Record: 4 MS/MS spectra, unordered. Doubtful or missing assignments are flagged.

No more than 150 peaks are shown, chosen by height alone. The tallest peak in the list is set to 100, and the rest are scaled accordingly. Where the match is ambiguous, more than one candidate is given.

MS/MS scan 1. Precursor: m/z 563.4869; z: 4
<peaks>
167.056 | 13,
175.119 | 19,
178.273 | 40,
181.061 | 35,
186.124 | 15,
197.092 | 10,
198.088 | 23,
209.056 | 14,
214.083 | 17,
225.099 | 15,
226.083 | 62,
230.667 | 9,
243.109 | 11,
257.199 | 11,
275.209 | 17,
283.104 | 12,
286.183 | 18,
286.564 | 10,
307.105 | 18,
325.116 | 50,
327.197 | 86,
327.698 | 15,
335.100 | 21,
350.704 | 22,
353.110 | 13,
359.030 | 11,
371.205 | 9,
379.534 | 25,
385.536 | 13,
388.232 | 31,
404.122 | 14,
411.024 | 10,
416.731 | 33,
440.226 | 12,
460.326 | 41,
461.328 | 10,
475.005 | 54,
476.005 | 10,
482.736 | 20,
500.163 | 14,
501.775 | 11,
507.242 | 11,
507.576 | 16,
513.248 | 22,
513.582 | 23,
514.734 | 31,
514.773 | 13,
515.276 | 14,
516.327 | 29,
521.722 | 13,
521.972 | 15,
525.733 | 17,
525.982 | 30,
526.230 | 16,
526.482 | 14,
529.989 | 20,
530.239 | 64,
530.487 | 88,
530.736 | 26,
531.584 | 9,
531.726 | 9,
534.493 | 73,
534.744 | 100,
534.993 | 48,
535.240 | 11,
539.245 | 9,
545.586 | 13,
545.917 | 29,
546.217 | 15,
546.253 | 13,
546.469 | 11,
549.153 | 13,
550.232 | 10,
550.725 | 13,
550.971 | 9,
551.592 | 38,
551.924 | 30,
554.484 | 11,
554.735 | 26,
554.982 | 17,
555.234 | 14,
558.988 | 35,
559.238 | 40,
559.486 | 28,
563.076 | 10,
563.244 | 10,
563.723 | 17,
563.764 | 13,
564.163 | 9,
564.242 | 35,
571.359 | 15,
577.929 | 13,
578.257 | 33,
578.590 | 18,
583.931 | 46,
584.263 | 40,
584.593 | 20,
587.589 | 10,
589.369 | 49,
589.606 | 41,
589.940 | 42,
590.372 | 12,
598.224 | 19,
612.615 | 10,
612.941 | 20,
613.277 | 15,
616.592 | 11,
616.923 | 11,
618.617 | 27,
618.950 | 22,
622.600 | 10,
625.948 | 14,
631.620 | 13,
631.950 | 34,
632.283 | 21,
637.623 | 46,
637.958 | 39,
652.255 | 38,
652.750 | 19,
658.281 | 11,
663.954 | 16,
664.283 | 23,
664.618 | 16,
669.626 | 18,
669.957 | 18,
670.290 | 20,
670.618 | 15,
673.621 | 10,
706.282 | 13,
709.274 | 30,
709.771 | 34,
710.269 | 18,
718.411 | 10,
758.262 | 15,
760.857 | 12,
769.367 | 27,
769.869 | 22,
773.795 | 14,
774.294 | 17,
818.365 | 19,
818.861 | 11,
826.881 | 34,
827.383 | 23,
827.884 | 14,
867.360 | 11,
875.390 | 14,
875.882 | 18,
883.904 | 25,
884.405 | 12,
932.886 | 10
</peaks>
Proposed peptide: QNGSNDSDRYS[+79.9663]DNEEGKKK
Match confidence: 0.85
Next best: QNGSNDS[+79.9663]DRYSDNEEGKKK (0.15)
Precursor mass error: -0.1 ppm | Backbone bonds with an ion: 8 of 18
Interpreted peaks for the leading candidate:
mz,ion
225.099,b2-H2O+
226.083,b2-NH3+
230.667,y4++
243.109,b2+
257.199,y2-H2O+
275.209,y2+
283.104,b3-NH3+
286.183,y5-H2O++
350.704,y6-H2O++
416.731,y7++
460.326,y4+
461.328,y4+ 13C
558.988,prec-H2O++++
559.238,prec-NH3++++
559.486,prec-NH3++++ 13C
571.359,y5-H2O+
589.369,y5+
590.372,y5+ 13C
598.224,b6-H2O+
718.411,y6+
758.262,b13-H2O++
769.367,y13-H3PO4++
769.869,y13-H3PO4++ 13C
818.365,y13++
818.861,y13++ 13C
826.881,y14-H3PO4++
827.383,y14-H3PO4++ 13C
827.884,y14-H3PO4++ 13C2
867.360,y14-NH3++
883.904,y15-H3PO4++
884.405,y15-H3PO4++ 13C
932.886,y15++

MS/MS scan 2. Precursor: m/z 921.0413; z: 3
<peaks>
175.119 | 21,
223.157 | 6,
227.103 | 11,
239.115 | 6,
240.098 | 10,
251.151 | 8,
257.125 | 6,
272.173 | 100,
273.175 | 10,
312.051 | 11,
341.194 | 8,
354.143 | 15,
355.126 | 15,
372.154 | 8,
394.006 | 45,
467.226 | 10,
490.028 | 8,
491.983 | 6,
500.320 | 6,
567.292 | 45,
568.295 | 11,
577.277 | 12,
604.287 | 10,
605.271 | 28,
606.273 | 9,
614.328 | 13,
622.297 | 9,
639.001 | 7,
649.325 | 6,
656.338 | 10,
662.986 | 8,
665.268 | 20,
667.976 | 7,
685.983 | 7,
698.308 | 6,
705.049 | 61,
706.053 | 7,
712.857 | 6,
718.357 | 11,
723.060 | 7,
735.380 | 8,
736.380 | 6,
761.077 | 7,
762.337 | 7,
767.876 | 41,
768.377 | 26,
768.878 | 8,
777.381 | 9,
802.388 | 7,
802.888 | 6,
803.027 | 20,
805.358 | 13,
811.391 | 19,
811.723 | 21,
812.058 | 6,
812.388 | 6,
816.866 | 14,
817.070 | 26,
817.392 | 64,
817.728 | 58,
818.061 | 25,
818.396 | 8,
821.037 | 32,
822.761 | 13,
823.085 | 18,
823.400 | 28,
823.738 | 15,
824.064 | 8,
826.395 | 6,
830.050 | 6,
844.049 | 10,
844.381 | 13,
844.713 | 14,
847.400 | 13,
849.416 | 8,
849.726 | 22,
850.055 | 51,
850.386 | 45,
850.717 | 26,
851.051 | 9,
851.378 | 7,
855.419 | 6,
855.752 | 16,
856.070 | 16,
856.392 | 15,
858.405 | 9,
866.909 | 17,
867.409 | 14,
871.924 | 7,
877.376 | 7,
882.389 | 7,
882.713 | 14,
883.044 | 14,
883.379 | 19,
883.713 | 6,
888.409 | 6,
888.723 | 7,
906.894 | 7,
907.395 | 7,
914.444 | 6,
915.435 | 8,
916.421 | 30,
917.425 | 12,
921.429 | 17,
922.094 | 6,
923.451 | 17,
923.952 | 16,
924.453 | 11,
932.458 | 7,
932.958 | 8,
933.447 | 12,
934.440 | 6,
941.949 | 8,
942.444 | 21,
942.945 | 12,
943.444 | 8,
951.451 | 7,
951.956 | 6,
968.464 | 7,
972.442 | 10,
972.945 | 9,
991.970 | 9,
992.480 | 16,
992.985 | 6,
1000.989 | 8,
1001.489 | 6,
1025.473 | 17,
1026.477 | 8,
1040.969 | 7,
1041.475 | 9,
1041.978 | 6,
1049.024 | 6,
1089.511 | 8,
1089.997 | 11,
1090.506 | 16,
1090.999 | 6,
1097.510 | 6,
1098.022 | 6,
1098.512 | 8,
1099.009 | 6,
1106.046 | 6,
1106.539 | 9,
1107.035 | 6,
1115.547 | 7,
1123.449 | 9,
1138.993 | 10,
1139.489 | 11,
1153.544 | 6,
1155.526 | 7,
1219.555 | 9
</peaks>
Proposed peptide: QQDLHLES[+79.9663]PQRQPEYS[+79.9663]PES[+79.9663]PR
Match confidence: 0.95
Precursor mass error: +1.4 ppm | Backbone bonds with an ion: 7 of 20
Interpreted peaks:
mz,ion
175.119,y1+
239.115,b2-H2O+
240.098,b2-NH3+
257.125,b2+
272.173,y2+
273.175,y2+ 13C
341.194,y3-H3PO4+
354.143,b3-H2O+
355.126,b3-NH3+
372.154,b3+
467.226,b4-H2O+
567.292,y5-H3PO4+
568.295,y5-H3PO4+ 13C
604.287,b5-H2O+
605.271,b5-NH3+
606.273,b5-NH3+ 13C
622.297,b5+
665.268,y5+
698.308,b11-NH3++
718.357,b6-NH3+
735.380,b6+
736.380,int. PQRQPE
762.337,b12-NH3++
816.866,y13-H3PO4++
847.400,b7-NH3+
933.447,b8-H3PO4+
934.440,b8-H3PO4+ 13C
1123.449,y9-H3PO4+

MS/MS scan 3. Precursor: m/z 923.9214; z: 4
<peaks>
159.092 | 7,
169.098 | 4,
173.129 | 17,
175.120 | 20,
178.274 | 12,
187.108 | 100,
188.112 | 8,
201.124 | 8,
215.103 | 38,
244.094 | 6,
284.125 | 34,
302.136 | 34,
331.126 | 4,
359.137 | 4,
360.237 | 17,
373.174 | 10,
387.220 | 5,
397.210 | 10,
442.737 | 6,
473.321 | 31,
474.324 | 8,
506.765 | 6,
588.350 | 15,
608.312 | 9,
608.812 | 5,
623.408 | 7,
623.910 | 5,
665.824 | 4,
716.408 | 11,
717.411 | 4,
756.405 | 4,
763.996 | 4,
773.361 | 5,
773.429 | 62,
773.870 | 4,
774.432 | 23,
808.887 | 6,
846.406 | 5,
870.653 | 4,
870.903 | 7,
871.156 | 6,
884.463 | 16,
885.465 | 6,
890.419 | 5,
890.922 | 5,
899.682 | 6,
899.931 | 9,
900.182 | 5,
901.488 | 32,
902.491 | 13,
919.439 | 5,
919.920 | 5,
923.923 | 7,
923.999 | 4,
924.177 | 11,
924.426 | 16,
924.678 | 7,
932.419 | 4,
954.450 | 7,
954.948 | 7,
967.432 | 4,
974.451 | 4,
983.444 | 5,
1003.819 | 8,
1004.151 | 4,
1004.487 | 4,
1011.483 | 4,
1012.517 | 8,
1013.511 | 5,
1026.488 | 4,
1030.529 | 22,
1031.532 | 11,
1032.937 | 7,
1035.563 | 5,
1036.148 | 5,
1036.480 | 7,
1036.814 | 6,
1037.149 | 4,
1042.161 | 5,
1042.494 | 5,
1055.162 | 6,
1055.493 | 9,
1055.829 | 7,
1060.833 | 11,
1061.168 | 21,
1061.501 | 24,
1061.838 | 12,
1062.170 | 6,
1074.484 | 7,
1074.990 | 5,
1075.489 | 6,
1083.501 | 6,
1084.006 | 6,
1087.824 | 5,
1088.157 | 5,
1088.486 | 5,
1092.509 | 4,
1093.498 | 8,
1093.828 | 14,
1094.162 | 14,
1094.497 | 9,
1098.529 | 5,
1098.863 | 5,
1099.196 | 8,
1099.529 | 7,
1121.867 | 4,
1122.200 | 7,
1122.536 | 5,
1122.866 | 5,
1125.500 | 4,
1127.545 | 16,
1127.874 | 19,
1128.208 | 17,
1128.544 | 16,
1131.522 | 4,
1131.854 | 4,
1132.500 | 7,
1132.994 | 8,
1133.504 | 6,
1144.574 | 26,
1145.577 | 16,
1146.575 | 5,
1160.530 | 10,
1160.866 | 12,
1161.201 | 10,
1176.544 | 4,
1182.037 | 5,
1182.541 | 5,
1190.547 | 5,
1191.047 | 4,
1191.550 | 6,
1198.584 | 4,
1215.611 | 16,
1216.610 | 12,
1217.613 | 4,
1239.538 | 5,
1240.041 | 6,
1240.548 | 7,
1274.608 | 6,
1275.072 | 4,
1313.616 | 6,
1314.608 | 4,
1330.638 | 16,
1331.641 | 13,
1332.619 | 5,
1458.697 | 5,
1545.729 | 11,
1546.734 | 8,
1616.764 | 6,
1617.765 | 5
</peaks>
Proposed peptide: DVSLGDWEFGKRDS[+79.9663]LGAYASQDANEQGQDLGKR
Match confidence: 0.95
Precursor mass error: +0.7 ppm | Backbone bonds with an ion: 20 of 32
Interpreted peaks:
mz,ion
159.092,imm W
173.129,int. SL-CO
175.120,y1+
187.108,a2+
188.112,a2+ 13C
201.124,int. SL
215.103,b2+
244.094,int. QD
284.125,b3-H2O+
302.136,b3+
331.126,int. SQD
359.137,int. GDW
360.237,y3+
373.174,int. SLGD
387.220,y7++
397.210,b4-H2O+
442.737,y8-NH3++
473.321,y4+
474.324,y4+ 13C
506.765,y9-H2O++
588.350,y5+
608.312,y11++
608.812,y11++ 13C
665.824,y12++
716.408,y6+
717.411,y6+ 13C
756.405,y7-NH3+
773.429,y7+
774.432,y7+ 13C
808.887,y15++
884.463,y8-NH3+
885.465,y8-NH3+ 13C
890.419,y16++
890.922,y16++ 13C
901.488,y8+
902.491,y8+ 13C
923.923,prec++++
924.177,prec++++ 13C
924.426,prec++++ 13C2
924.678,prec++++ 13C3
954.450,y18++
954.948,y18++ 13C
1012.517,y9-H2O+
1013.511,y9-H2O+ 13C
1030.529,y9+
1031.532,y9+ 13C
1036.148,y27+++
1036.480,y27+++ 13C
1036.814,y27+++ 13C2
1037.149,y27+++ 13C3
1074.484,b19++
1074.990,b19++ 13C
1075.489,b19++ 13C2
1093.498,y29+++
1093.828,y29+++ 13C
1094.162,y29+++ 13C2
1094.497,y29+++ 13C3
1127.545,y10-NH3+
1128.544,y10-NH3+ 13C
1144.574,y10+
1145.577,y10+ 13C
1146.575,y10+ 13C2
1190.547,b22-H3PO4++
1191.047,b22-H3PO4++ 13C
1191.550,b22-H3PO4++ 13C2
1198.584,y11-NH3+
1215.611,y11+
1216.610,y11+ 13C
1217.613,y11+ 13C2
1239.538,b22++
1240.041,b22++ 13C
1240.548,b22++ 13C2
1313.616,y12-NH3+
1314.608,y12-NH3+ 13C
1330.638,y12+
1331.641,y12+ 13C
1458.697,y13+
1545.729,y14+
1546.734,y14+ 13C
1616.764,y15+
1617.765,y15+ 13C

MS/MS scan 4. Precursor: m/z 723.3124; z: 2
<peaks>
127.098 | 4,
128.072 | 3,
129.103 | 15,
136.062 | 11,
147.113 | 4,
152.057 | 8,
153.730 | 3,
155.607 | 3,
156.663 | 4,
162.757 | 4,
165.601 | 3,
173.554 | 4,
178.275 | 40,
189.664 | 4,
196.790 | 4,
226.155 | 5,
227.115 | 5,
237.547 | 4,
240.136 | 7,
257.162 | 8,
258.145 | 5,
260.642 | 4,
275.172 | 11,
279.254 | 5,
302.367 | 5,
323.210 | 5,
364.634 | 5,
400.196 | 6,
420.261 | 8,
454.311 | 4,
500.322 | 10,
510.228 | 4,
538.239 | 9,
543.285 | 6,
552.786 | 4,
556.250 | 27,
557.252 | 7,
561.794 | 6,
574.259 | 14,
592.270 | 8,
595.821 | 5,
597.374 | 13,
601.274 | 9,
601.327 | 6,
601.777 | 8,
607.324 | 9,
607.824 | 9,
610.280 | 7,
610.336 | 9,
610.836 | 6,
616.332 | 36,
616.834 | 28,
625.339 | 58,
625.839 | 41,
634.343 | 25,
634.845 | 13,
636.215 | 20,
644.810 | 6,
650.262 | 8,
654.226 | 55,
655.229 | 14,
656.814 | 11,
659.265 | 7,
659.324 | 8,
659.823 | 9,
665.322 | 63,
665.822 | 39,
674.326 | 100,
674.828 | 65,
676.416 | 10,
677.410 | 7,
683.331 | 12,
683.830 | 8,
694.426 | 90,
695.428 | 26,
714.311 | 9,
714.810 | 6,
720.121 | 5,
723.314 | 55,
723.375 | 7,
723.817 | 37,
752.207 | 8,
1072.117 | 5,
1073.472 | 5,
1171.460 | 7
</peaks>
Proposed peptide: S[+79.9663]RSSSS[+79.9663]PPPKQK
Match confidence: 0.35
Next best: SRS[+79.9663]SSS[+79.9663]PPPKQK (0.25); SRSS[+79.9663]SS[+79.9663]PPPKQK (0.20); SRSSS[+79.9663]S[+79.9663]PPPKQK (0.10); other (0.10)
Interpreted peaks for the leading candidate:
mz,ion
129.103,y1-H2O+
147.113,y1+
257.162,y2-H2O+
258.145,y2-NH3+
275.172,y2+
323.210,int. PPK
400.196,b4-H3PO4+
420.261,int. PPPK
500.322,y4+
597.374,y5+
601.274,b11-H3PO4++
601.777,b11-H3PO4++ 13C
650.262,b11++
654.226,b6-H3PO4+
655.229,b6-H3PO4+ 13C
674.326,prec-H3PO4++
674.828,prec-H3PO4++ 13C
694.426,y6+
695.428,y6+ 13C
714.311,prec-H2O++
714.810,prec-H2O++ 13C
723.314,prec++
723.817,prec++ 13C
752.207,b6+
1073.472,b10-H3PO4+
1171.460,b10+

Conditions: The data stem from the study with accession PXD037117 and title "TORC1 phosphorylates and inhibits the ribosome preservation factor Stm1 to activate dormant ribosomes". Organisms in this study: Saccharomyces cerevisiae and Homo sapiens. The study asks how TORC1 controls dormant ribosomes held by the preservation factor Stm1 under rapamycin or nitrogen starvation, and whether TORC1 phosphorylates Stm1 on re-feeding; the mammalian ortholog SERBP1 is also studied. The instrument in this experiment was Orbitrap Fusion Lumos.